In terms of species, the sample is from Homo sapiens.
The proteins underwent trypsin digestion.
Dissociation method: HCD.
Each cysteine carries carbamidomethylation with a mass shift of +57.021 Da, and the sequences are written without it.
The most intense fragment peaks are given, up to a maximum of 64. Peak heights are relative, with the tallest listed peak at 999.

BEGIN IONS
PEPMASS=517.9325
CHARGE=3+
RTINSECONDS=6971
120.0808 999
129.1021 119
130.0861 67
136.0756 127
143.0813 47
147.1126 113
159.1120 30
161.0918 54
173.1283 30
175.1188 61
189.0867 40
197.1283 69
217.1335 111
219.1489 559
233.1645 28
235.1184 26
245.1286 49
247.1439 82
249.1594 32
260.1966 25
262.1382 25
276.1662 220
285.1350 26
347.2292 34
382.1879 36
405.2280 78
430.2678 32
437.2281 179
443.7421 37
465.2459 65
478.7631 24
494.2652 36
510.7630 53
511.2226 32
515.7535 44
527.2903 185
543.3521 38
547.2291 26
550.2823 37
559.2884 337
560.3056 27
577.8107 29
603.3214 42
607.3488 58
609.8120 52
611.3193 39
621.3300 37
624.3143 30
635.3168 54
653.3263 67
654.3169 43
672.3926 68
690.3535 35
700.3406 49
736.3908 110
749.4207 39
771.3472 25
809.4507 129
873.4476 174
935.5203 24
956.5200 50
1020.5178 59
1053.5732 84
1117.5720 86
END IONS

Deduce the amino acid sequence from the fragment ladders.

Precursor m/z 517.9325, charge 3+, neutral mass 1550.776 Da.

y ions in order from the C-terminus, measured from water plus a proton (19.018):
y1 147.1126: +128.0948 = K
y2 260.1966: +113.0840 = L/I
y3 347.2292: +87.0326 = S
y4 494.2652: +147.0360 = M(+15.99)
y5 607.3488: +113.0836 = L/I
y6 736.3908: +129.0420 = E
y7 873.4476: +137.0568 = H
y8 1020.5178: +147.0702 = F
y9 1117.5720: +97.0542 = P
Remaining mass between the last y ion and MH+: 434.21 = a stretch that the mass alone does not identify

These singly charged ions give only part of the sequence: <gap 434.21>PFHELM(ox)SLK. Leu and Ile weigh the same, so both are written L.

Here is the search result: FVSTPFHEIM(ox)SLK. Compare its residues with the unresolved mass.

FVST accounts for the 434.21 gap (calc. 434.217).
Peptide mass: 1550.780 Da (calculated).

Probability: 99%
Annotation: imm. F 120.0808, y1-H2O 129.1021, y1-NH3 130.0861, y1 147.1126, ST-CO internal 161.0918, ST internal 189.0867, PF-CO internal 217.1335, a2 219.1489, PF internal 245.1286, b2 247.1439, y2 260.1966, FH internal 285.1350, y3 347.2292, PFH internal 382.1879, y7-CH4SO^2+ 405.2280, y4-CH4SO 430.2678, y7^2+ 437.2281, y8-CH4SO^2+ 478.7631, y4 494.2652, y8^2+ 510.7630, y9-CH4SO^2+ 527.2903, y5-CH4SO 543.3521, y9-H2O^2+ 550.2823, y9^2+ 559.2884, y10-CH4SO^2+ 577.8107, y5 607.3488, y10^2+ 609.8120, y11-CH4SO^2+ 621.3300, PFHEI internal 624.3143, y11^2+ 653.3263, y6-CH4SO 672.3926, y6 736.3908, PFHEIM(ox) internal 771.3472, y7-CH4SO 809.4507, y7 873.4476, y8-CH4SO 956.5200, y8 1020.5178, y9-CH4SO 1053.5732, y9 1117.5720